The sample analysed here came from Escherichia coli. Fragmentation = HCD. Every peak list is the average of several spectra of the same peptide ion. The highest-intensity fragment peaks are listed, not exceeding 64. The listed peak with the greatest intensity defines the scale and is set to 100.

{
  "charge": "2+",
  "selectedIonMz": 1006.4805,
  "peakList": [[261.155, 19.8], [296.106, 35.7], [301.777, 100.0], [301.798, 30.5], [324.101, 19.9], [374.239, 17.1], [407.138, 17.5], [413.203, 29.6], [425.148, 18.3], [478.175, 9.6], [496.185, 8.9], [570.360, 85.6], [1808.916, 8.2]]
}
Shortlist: {"C(cam)YTAMEMDLEVVPVLNK": "strong"}
Modified residues: carbamidomethylation on C1 | Elemental formula: C87H142N20O28S3 | Calculated monoisotopic mass: 2010.9465 Da | Explained intensity: 58% | Protein match: Elongation factor 4 (lepA, P60785) | Residues: 116-132
Identified fragments:
- 261.155: y2
- 296.106: a2
- 324.101: b2
- 374.239: y3
- 407.138: b3-H2O
- 425.148: b3
- 478.175: b4-H2O
- 496.185: b4
- 570.360: y5